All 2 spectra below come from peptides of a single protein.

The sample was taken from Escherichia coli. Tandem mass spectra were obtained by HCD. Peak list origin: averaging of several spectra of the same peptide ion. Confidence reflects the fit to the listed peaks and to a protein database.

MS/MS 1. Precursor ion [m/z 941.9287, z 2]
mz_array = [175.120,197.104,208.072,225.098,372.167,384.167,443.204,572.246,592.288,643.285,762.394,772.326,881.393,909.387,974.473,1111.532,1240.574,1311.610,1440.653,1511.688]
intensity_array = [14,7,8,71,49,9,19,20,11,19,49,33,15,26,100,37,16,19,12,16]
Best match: SHFAEAEHPDGISGAMAR (99%)
Interpreted peaks: 974.47 -> y10, 225.10 -> b2, 762.39 -> y8, 372.17 -> b3, 1111.53 -> y11, 772.33 -> b7, 909.39 -> b8, 572.25 -> b5, 1311.61 -> y13, 443.20 -> b4, 643.29 -> b6, 1511.69 -> y15, 1240.57 -> y12, 881.39 -> a8, 175.12 -> y1, 1440.65 -> y14, 592.29 -> y6, 197.10 -> a2

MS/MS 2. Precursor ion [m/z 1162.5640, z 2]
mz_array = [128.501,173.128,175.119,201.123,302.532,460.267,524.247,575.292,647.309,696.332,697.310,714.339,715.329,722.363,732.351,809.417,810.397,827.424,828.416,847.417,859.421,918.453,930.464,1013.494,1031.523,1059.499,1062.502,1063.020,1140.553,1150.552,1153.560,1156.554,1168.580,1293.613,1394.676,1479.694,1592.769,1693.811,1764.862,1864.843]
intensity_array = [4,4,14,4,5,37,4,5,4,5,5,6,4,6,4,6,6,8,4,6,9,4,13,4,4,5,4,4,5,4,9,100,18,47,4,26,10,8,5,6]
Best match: SLSNSAATLWHPEAHFDWVR (99%)
Interpreted peaks: 1156.55 -> y9, 1293.61 -> y10, 460.27 -> y3, 1479.69 -> y11, 1168.58 -> b11, 175.12 -> y1, 930.46 -> y7, 1592.77 -> y12, 859.42 -> y6, 1153.56 -> prec-H2O^2, 1693.81 -> y13, 827.42 -> b9-H2O, 714.34 -> b8-H2O, 1864.84 -> b17, 722.36 -> y5, 847.42 -> y13^2, 1764.86 -> y14, 1059.50 -> y8, 575.29 -> y4, 173.13 -> a2, 1063.02 -> y18^2 isotope, 918.45 -> y15^2, 647.31 -> y10^2, 1062.50 -> y18^2, 715.33 -> b8-NH3, 1150.55 -> b11-H2O, 732.35 -> b8, 201.12 -> b2, 1394.68 -> b13, 1013.49 -> b10-H2O, 828.42 -> b9-NH3, 1031.52 -> b10

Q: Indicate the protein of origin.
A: Alanine racemase, catabolic (dadX, P29012).

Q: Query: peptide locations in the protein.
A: SHFAEAEHPDGISGAMAR (158-175), SLSNSAATLWHPEAHFDWVR (188-207).

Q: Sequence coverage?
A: 38 out of 356 residues (11%).